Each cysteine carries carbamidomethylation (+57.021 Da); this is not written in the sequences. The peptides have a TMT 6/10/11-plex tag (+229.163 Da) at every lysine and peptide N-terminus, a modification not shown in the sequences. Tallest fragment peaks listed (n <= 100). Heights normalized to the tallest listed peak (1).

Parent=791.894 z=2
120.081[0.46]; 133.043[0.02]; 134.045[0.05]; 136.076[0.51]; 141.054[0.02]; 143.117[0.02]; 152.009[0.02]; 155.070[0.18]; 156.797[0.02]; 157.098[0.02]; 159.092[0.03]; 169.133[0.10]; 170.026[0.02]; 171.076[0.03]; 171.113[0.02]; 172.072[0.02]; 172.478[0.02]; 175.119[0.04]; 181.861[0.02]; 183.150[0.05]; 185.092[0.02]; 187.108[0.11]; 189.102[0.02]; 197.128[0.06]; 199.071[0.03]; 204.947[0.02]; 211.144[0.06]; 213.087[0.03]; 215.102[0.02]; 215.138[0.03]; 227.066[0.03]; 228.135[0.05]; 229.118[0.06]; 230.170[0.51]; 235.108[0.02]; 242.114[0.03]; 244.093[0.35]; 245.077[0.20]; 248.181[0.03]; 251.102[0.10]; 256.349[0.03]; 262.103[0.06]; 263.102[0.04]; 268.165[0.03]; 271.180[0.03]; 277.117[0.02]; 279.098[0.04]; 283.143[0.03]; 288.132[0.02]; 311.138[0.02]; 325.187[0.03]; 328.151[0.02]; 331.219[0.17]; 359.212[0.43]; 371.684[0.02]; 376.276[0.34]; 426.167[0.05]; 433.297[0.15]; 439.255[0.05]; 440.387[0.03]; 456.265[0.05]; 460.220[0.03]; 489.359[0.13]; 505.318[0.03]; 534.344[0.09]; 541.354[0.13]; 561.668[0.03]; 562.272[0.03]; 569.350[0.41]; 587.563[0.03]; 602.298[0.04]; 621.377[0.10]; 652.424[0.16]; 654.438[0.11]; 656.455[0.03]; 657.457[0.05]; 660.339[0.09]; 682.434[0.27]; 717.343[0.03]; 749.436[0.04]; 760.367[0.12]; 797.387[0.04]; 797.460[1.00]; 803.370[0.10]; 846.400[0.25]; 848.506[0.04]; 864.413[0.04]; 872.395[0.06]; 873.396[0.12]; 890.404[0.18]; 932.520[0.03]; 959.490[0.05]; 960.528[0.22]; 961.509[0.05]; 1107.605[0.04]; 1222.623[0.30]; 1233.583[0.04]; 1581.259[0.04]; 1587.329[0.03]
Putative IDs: {"EPIIDYFDVQD": 0.99}
Mods: only the fixed ones
Elemental formula: C70[13C]4H108N13[15N]O24
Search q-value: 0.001
Protein: Transcriptional repressor NF-X1 (NFX1, Q12986)
Position in protein: 1110-1120
Protein's organism: Homo sapiens
Neutral mass: 1581.773 Da
Order not fixed by the main ion series: F7-D8
Explained peaks: 120.081 is immonium F | 134.045 is y1 | 136.076 is immonium Y | 183.150 is PI-CO internal | 187.108 is DV-CO internal | 211.144 is PI internal | 215.102 is DV internal | 228.135 is VQ internal | 229.118 is ID internal | 230.170 is cleaved tag | 235.108 is FD-CO internal | 244.093 is y2-H2O | 245.077 is y2-NH3 | 251.102 is DY-CO internal | 262.103 is y2 | 263.102 is FD internal | 279.098 is DY internal | 283.143 is YF-CO internal | 311.138 is YF internal | 331.219 is a1 | 359.212 is b1 | 426.167 is DYF internal | 439.255 is PIID internal | 456.265 is b2 | 541.354 is a3 | 569.350 is b3 | 654.438 is a4 | 682.434 is b4 | 797.460 is b5 | 960.528 is b6 | 1222.623 is b8

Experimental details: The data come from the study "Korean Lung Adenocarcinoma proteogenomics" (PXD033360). The sample was taken from Homo sapiens. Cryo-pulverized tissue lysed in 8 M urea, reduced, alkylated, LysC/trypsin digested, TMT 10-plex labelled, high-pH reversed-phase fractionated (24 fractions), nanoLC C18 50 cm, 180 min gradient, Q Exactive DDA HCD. The peptides result from digestion with trypsin. Which instrument and fragmentation? Q Exactive and HCD.